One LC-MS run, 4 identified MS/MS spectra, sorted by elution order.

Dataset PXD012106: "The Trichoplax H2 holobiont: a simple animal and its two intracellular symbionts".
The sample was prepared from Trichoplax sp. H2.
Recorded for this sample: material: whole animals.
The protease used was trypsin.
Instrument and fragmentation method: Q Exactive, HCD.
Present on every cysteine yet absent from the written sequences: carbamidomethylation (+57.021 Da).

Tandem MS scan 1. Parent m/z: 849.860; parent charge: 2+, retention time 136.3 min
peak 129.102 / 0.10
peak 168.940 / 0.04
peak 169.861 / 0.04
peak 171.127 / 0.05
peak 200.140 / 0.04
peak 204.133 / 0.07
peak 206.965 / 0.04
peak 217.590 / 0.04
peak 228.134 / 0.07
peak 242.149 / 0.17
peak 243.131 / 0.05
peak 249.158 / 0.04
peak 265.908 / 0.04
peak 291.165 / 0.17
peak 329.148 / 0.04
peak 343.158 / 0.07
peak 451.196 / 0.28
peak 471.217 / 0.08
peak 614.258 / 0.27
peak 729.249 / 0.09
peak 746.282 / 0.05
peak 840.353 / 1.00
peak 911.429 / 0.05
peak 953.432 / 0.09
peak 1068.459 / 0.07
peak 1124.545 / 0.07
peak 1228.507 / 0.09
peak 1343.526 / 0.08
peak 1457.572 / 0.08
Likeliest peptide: GAINDCDLPEYCSGK (99%)
Annotation:
peak 129.102 / 0.10 (y(1)-H2O)
peak 168.940 / 0.04 (none)
peak 169.861 / 0.04 (none)
peak 171.127 / 0.05 (none)
peak 200.140 / 0.04 (IN-CO internal)
peak 204.133 / 0.07 (y(2))
peak 206.965 / 0.04 (none)
peak 217.590 / 0.04 (none)
peak 228.134 / 0.07 (IN internal)
peak 242.149 / 0.17 (b(3))
peak 243.131 / 0.05 (none)
peak 249.158 / 0.04 (none)
peak 265.908 / 0.04 (none)
peak 291.165 / 0.17 (y(3))
peak 329.148 / 0.04 (none)
peak 343.158 / 0.07 (IND internal)
peak 451.196 / 0.28 (y(4))
peak 471.217 / 0.08 (b(5))
peak 614.258 / 0.27 (y(5))
peak 729.249 / 0.09 (b(7)-NH3)
peak 746.282 / 0.05 (b(7))
peak 840.353 / 1.00 (y(7))
peak 911.429 / 0.05 (none)
peak 953.432 / 0.09 (y(8))
peak 1068.459 / 0.07 (y(9))
peak 1124.545 / 0.07 (none)
peak 1228.507 / 0.09 (y(10))
peak 1343.526 / 0.08 (y(11))
peak 1457.572 / 0.08 (y(12))

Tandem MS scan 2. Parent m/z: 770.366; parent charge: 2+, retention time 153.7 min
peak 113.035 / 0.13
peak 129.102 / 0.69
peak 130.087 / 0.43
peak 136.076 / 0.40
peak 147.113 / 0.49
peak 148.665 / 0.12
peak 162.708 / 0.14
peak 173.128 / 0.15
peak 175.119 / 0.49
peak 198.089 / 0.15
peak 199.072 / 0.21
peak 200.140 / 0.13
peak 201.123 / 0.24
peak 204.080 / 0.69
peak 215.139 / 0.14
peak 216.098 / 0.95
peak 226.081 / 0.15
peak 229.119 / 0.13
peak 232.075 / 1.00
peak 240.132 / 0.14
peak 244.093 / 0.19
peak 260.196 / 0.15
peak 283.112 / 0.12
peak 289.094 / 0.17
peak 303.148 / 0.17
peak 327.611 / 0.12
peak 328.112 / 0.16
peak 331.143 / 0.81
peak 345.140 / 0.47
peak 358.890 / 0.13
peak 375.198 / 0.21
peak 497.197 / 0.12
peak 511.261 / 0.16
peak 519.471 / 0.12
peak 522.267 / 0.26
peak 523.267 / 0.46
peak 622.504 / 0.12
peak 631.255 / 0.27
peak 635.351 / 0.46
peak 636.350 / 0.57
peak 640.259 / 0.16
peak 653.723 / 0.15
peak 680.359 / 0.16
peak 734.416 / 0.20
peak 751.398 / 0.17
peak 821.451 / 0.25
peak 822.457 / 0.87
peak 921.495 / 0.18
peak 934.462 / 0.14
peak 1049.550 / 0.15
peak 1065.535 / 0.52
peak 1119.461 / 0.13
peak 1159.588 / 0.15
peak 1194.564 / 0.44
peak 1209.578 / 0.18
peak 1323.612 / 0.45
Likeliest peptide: CAVCQAVAYQLEK (98%)
Annotation:
peak 113.035 / 0.13 (none)
peak 129.102 / 0.69 (y(1)-H2O)
peak 130.087 / 0.43 (y(1)-NH3)
peak 136.076 / 0.40 (imm. Y)
peak 147.113 / 0.49 (y(1))
peak 148.665 / 0.12 (none)
peak 162.708 / 0.14 (none)
peak 173.128 / 0.15 (none)
peak 175.119 / 0.49 (none)
peak 198.089 / 0.15 (none)
peak 199.072 / 0.21 (none)
peak 200.140 / 0.13 (none)
peak 201.123 / 0.24 (none)
peak 204.080 / 0.69 (a(2))
peak 215.139 / 0.14 (none)
peak 216.098 / 0.95 (none)
peak 226.081 / 0.15 (none)
peak 229.119 / 0.13 (none)
peak 232.075 / 1.00 (b(2))
peak 240.132 / 0.14 (none)
peak 244.093 / 0.19 (none)
peak 260.196 / 0.15 (none)
peak 283.112 / 0.12 (none)
peak 289.094 / 0.17 (none)
peak 303.148 / 0.17 (a(3))
peak 327.611 / 0.12 (none)
peak 328.112 / 0.16 (none)
peak 331.143 / 0.81 (b(3))
peak 345.140 / 0.47 (none)
peak 358.890 / 0.13 (none)
peak 375.198 / 0.21 (none)
peak 497.197 / 0.12 (none)
peak 511.261 / 0.16 (none)
peak 519.471 / 0.12 (none)
peak 522.267 / 0.26 (none)
peak 523.267 / 0.46 (none)
peak 622.504 / 0.12 (none)
peak 631.255 / 0.27 (none)
peak 635.351 / 0.46 (none)
peak 636.350 / 0.57 (none)
peak 640.259 / 0.16 (none)
peak 653.723 / 0.15 (none)
peak 680.359 / 0.16 (y(5))
peak 734.416 / 0.20 (none)
peak 751.398 / 0.17 (y(6))
peak 821.451 / 0.25 (none)
peak 822.457 / 0.87 (none)
peak 921.495 / 0.18 (y(8))
peak 934.462 / 0.14 (none)
peak 1049.550 / 0.15 (y(9))
peak 1065.535 / 0.52 (none)
peak 1119.461 / 0.13 (none)
peak 1159.588 / 0.15 (none)
peak 1194.564 / 0.44 (none)
peak 1209.578 / 0.18 (y(10))
peak 1323.612 / 0.45 (none)

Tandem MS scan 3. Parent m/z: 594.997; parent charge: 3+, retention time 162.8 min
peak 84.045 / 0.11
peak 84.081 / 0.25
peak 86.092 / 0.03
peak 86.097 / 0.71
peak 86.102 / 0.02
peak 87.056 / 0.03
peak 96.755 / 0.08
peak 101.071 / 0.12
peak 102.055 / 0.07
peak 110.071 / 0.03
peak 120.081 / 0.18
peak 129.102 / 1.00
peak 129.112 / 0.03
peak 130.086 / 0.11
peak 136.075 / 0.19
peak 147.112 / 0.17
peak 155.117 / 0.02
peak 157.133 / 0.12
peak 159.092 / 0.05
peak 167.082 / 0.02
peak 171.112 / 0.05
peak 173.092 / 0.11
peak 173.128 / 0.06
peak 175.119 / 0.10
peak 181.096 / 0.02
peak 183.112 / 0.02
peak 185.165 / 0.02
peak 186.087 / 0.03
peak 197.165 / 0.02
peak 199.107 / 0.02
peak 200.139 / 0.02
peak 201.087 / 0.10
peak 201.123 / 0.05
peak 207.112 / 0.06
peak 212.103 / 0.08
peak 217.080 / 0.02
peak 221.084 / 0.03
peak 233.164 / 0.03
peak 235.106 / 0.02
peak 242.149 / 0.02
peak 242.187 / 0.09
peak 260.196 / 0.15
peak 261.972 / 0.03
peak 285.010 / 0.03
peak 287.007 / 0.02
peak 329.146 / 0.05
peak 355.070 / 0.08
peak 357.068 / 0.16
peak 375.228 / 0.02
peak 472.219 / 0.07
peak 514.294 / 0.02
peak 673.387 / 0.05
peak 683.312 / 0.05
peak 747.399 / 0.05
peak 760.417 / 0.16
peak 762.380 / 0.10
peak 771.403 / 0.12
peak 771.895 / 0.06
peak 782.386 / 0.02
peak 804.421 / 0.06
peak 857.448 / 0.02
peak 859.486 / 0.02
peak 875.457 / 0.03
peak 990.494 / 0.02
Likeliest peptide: IKPPYNPNVSGQLDLK (90%)
Annotation:
peak 84.045 / 0.11 (imm. Q-NH3)
peak 84.081 / 0.25 (imm. K-NH3)
peak 86.092 / 0.03 (none)
peak 86.097 / 0.71 (imm. L/I)
peak 86.102 / 0.02 (none)
peak 87.056 / 0.03 (imm. N)
peak 96.755 / 0.08 (none)
peak 101.071 / 0.12 (imm. Q)
peak 102.055 / 0.07 (none)
peak 110.071 / 0.03 (none)
peak 120.081 / 0.18 (none)
peak 129.102 / 1.00 (y(1)-H2O)
peak 129.112 / 0.03 (none)
peak 130.086 / 0.11 (y(1)-NH3)
peak 136.075 / 0.19 (imm. Y)
peak 147.112 / 0.17 (y(1))
peak 155.117 / 0.02 (none)
peak 157.133 / 0.12 (none)
peak 159.092 / 0.05 (none)
peak 167.082 / 0.02 (none)
peak 171.112 / 0.05 (none)
peak 173.092 / 0.11 (none)
peak 173.128 / 0.06 (none)
peak 175.119 / 0.10 (none)
peak 181.096 / 0.02 (none)
peak 183.112 / 0.02 (none)
peak 185.165 / 0.02 (none)
peak 186.087 / 0.03 (none)
peak 197.165 / 0.02 (none)
peak 199.107 / 0.02 (none)
peak 200.139 / 0.02 (none)
peak 201.087 / 0.10 (none)
peak 201.123 / 0.05 (none)
peak 207.112 / 0.06 (none)
peak 212.103 / 0.08 (none)
peak 217.080 / 0.02 (none)
peak 221.084 / 0.03 (none)
peak 233.164 / 0.03 (none)
peak 235.106 / 0.02 (none)
peak 242.149 / 0.02 (none)
peak 242.187 / 0.09 (b(2))
peak 260.196 / 0.15 (y(2))
peak 261.972 / 0.03 (none)
peak 285.010 / 0.03 (none)
peak 287.007 / 0.02 (none)
peak 329.146 / 0.05 (none)
peak 355.070 / 0.08 (none)
peak 357.068 / 0.16 (none)
peak 375.228 / 0.02 (y(3))
peak 472.219 / 0.07 (PPYN internal)
peak 514.294 / 0.02 (none)
peak 673.387 / 0.05 (y(6))
peak 683.312 / 0.05 (PPYNPN internal)
peak 747.399 / 0.05 (none)
peak 760.417 / 0.16 (y(7))
peak 762.380 / 0.10 (none)
peak 771.403 / 0.12 (y(14)++)
peak 771.895 / 0.06 (none)
peak 782.386 / 0.02 (none)
peak 804.421 / 0.06 (none)
peak 857.448 / 0.02 (none)
peak 859.486 / 0.02 (y(8))
peak 875.457 / 0.03 (none)
peak 990.494 / 0.02 (none)

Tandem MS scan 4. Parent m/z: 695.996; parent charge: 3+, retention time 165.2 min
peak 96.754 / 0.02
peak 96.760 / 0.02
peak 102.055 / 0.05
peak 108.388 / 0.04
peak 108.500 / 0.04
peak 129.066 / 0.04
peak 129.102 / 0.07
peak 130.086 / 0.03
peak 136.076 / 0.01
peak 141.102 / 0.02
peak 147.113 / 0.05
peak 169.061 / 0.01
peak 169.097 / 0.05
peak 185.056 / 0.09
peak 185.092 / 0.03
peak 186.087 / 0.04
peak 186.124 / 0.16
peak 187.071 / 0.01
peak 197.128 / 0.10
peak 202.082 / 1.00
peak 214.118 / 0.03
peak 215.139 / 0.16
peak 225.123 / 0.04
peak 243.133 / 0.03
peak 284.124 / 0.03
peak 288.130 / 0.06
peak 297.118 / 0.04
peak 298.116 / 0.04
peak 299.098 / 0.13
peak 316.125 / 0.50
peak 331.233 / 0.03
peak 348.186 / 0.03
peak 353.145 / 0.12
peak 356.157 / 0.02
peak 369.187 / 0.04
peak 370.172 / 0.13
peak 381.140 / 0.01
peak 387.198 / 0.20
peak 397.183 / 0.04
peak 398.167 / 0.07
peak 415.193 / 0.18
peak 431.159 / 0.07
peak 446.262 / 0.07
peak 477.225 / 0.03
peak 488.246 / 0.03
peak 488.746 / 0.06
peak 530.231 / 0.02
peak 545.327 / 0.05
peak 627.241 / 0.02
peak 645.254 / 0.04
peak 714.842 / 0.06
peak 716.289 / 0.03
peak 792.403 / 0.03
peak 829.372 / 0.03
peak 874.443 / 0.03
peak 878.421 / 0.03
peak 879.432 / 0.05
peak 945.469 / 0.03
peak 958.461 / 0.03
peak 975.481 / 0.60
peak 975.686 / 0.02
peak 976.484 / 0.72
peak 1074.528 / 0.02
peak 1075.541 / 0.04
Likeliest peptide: EIEGQTPADAEAHFLENSK (90%)
Annotation:
peak 96.754 / 0.02 (none)
peak 96.760 / 0.02 (none)
peak 102.055 / 0.05 (a(1))
peak 108.388 / 0.04 (none)
peak 108.500 / 0.04 (none)
peak 129.066 / 0.04 (none)
peak 129.102 / 0.07 (y(1)-H2O)
peak 130.086 / 0.03 (y(1)-NH3)
peak 136.076 / 0.01 (none)
peak 141.102 / 0.02 (none)
peak 147.113 / 0.05 (y(1))
peak 169.061 / 0.01 (none)
peak 169.097 / 0.05 (none)
peak 185.056 / 0.09 (none)
peak 185.092 / 0.03 (none)
peak 186.087 / 0.04 (none)
peak 186.124 / 0.16 (none)
peak 187.071 / 0.01 (none)
peak 197.128 / 0.10 (none)
peak 202.082 / 1.00 (none)
peak 214.118 / 0.03 (none)
peak 215.139 / 0.16 (a(2))
peak 225.123 / 0.04 (b(2)-H2O)
peak 243.133 / 0.03 (b(2))
peak 284.124 / 0.03 (none)
peak 288.130 / 0.06 (none)
peak 297.118 / 0.04 (none)
peak 298.116 / 0.04 (none)
peak 299.098 / 0.13 (none)
peak 316.125 / 0.50 (none)
peak 331.233 / 0.03 (none)
peak 348.186 / 0.03 (y(3))
peak 353.145 / 0.12 (none)
peak 356.157 / 0.02 (none)
peak 369.187 / 0.04 (none)
peak 370.172 / 0.13 (none)
peak 381.140 / 0.01 (none)
peak 387.198 / 0.20 (none)
peak 397.183 / 0.04 (none)
peak 398.167 / 0.07 (none)
peak 415.193 / 0.18 (none)
peak 431.159 / 0.07 (none)
peak 446.262 / 0.07 (none)
peak 477.225 / 0.03 (y(4))
peak 488.246 / 0.03 (none)
peak 488.746 / 0.06 (none)
peak 530.231 / 0.02 (none)
peak 545.327 / 0.05 (none)
peak 627.241 / 0.02 (none)
peak 645.254 / 0.04 (none)
peak 714.842 / 0.06 (y(13)++)
peak 716.289 / 0.03 (none)
peak 792.403 / 0.03 (none)
peak 829.372 / 0.03 (none)
peak 874.443 / 0.03 (y(7))
peak 878.421 / 0.03 (none)
peak 879.432 / 0.05 (none)
peak 945.469 / 0.03 (y(8))
peak 958.461 / 0.03 (none)
peak 975.481 / 0.60 (none)
peak 975.686 / 0.02 (none)
peak 976.484 / 0.72 (none)
peak 1074.528 / 0.02 (y(9))
peak 1075.541 / 0.04 (none)
Probable second peptide in the scan: SNNVPSMDVDALK (2+, m/z 695.34): 202.082 b(2) | 316.125 b(3) | 331.233 y(3) | 415.193 b(4) | 446.262 y(4) | 545.327 y(5) | 878.421 y(8) | 975.481 y(9)